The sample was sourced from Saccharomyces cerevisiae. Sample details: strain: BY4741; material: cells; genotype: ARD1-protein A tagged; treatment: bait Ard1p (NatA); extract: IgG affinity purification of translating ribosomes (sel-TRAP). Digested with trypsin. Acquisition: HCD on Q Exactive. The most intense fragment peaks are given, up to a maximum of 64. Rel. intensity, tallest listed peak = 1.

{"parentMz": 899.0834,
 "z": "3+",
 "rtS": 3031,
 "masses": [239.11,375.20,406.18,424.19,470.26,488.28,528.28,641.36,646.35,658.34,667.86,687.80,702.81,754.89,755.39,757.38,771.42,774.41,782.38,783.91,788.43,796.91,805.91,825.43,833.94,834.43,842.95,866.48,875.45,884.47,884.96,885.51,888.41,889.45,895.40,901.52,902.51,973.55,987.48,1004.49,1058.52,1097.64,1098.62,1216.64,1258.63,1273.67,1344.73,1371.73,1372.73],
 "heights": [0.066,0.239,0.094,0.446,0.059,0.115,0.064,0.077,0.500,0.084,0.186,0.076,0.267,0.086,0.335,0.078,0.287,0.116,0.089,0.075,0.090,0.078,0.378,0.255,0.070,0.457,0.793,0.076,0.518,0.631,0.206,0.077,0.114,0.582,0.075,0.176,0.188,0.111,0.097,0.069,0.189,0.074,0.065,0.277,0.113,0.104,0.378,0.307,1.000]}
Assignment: SKAELELLMDDDDDTETQGTINNK (90%)
Modifications: none
Chemical formula: C109H179N29O48S
Precursor error: +3.9 ppm
Matched intensity: 20%
Backbone bonds with an ion: 8 of 23
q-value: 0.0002
Source protein: Pre-rRNA-processing protein ESF1 (ESF1, Q06344)
Protein's organism: Saccharomyces cerevisiae
Precursor neutral mass: 2694.228 Da
Order not fixed by the main ion series: S1-E6, L8-T15, G19-T20, N22-K24
Fragment matches:
- 375.20: y3
- 488.28: y4
- 646.35: y6
- 658.34: b6
- 757.38: y7-NH3
- 771.42: b7
- 774.41: y7
- 866.48: b8-H2O
- 875.45: y8
- 987.48: y9-NH3
- 1004.49: y9